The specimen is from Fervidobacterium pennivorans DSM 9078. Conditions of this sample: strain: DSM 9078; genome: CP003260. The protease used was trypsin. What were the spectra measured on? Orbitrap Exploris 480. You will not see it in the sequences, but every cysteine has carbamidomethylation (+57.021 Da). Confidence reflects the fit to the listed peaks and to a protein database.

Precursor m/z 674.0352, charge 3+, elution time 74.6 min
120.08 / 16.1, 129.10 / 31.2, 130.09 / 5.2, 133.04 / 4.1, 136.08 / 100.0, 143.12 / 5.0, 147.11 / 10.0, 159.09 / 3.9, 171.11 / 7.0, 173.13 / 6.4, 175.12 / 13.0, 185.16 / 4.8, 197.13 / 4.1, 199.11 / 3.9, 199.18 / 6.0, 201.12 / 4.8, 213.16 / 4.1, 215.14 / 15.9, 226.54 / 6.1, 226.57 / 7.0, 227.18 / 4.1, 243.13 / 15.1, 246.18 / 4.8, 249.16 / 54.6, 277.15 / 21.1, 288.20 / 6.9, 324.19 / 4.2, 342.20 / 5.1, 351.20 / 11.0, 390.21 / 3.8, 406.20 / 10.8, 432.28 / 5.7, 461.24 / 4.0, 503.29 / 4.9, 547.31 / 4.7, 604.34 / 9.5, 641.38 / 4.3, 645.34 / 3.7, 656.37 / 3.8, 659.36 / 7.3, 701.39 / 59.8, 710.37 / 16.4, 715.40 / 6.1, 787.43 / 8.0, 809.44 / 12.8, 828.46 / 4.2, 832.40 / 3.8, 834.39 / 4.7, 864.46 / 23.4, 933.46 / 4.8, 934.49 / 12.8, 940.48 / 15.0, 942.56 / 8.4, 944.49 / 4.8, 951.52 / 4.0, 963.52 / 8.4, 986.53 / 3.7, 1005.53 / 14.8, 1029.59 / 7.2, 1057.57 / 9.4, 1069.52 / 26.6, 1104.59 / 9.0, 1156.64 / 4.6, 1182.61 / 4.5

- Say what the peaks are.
    136.08 imm. Y
  175.12 y1
  342.20 int(DLI)
  351.20 y7++
  390.21 y4
  461.24 int(VYPT)
  503.29 y5
  604.34 y6
  701.39 y7
  828.46 b7
  864.46 y8
  963.52 y9
  986.53 b9
  1057.57 b10
  1156.64 b11

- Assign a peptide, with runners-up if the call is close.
  MKNDLIISAAVYPTLSGAR [99%]